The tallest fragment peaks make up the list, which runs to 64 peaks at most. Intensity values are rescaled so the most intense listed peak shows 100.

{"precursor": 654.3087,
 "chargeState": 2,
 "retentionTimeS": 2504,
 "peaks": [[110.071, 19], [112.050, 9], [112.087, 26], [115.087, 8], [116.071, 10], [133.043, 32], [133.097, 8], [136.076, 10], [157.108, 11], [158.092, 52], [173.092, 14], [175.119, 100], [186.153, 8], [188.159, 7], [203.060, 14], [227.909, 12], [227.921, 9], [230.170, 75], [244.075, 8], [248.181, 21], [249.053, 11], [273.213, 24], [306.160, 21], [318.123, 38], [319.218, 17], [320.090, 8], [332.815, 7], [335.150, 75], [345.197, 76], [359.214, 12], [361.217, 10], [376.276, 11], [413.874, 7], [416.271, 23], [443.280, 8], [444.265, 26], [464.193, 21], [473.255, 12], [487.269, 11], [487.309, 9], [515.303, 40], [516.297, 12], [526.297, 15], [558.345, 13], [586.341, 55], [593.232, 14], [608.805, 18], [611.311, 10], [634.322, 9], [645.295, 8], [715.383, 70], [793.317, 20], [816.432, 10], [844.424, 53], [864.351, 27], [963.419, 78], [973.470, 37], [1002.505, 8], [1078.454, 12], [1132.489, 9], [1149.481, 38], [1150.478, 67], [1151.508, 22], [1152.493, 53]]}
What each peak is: 175.119 y1 | 335.150 y2 | 464.193 y3 | 593.232 y4 | 793.317 y6 | 864.351 y7 | 963.419 y8 | 345.197 b1 | 444.265 b2 | 515.303 b3 | 586.341 b4 | 715.383 b5 | 844.424 b6 | 973.470 b7 | 157.108 y1-H2O | 158.092 y1-NH3 | 318.123 y2-NH3 | 416.271 a2 | 487.309 a3 | 558.345 a4 | 816.432 a6 | 112.087 immonium R-NH3 | 133.043 immonium C(cam) | 230.170 tag ion
Peptide: [TMT6plex]-DVAAEEEC[Carbamidomethyl]R, 0.99
Precursor mass error: +0.2 ppm | Explained intensity: 62% | Cleavages seen: 8 of 8 | Protein match: Zinc finger CCCH domain-containing protein 7A (ZC3H7A, Q8IWR0) | Protein positions: 508-516 | Species: Homo sapiens | Neutral mass: 1306.603 Da | Order not fixed by the main ion series: none

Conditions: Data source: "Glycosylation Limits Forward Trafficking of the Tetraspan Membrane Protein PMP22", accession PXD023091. Biological source: Homo sapiens. The study asks how N-glycosylation and ER quality control factors limit plasma membrane trafficking of PMP22 and its Charcot-Marie-Tooth disease variants. Myc-tagged wild type, glycosylation-deficient N41Q and unstable L16P PMP22 were expressed in HEK293 cells and co-immunoprecipitated with anti-myc beads; interacting proteins were quantified by TMT 6-plex against mock (untagged) controls. Conditions of this sample: strain: HEK293; material: cell lysate; treatment: anti-myc co-immunoprecipitation (PMP22 bait); extract: anti-myc immunoprecipitate; method: TMT 6-plex, MudPIT LC-MS/MS. The enzyme used for digestion was trypsin. MS2 fragmentation method: HCD.